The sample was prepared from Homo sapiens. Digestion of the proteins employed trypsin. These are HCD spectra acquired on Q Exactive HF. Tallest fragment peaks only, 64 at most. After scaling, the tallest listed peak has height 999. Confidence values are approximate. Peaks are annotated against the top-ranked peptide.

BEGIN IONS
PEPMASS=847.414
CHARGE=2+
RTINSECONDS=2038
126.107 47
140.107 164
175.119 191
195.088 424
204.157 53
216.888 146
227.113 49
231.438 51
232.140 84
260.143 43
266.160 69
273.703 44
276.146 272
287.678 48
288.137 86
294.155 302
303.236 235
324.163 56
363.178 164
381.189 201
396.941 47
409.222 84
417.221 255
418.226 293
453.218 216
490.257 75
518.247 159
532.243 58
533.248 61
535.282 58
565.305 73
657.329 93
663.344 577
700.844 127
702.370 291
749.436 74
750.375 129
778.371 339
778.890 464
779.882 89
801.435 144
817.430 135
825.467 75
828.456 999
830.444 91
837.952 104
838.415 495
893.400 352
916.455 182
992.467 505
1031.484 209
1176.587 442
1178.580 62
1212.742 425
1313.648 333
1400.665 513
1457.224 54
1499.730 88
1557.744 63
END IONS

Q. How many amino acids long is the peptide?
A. It contains 16 residues.

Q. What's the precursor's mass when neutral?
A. 1692.813 Da, calculated as (m/z − 1.00728) × 2.

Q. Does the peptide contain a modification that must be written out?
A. Yes. On the peptide: propionylation on K6.

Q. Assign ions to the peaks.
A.
- y1, 175.119
- b2, 195.088
- y2, 232.140
- a3, 266.160
- b3-H2O, 276.146
- b3, 294.155
- b4-H2O, 363.178
- b4, 381.189
- internal SHK(+56.03), 409.222
- b5, 518.247
- y12++, 657.329
- y7, 663.344
- y13++, 700.844
- b6, 702.370
- y14++, 750.375
- y8, 778.371
- y15++, 778.890
- b7, 801.435
- precursor-H2O++, 838.415
- y9, 893.400
- b8, 916.455
- y10, 992.467
- b9, 1031.484
- y11, 1176.587
- y12, 1313.648
- y13, 1400.665
- y14, 1499.730

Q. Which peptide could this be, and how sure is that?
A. HGVSHK(+56.03)VDDSSGSIGR
Certainty: highly likely, 90%

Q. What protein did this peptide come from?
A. Glycine--tRNA ligase (GARS1, P41250), residues 641 to 656.

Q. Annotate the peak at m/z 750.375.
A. m/z 750.375 is due to y14++, that is, the last 14 residues (VSHKVDDSSGSIGR), charge 2+.

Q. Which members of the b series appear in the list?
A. b2, b3, b4, b5, b6, b7, b8 and b9.

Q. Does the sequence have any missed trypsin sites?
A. No missed sites.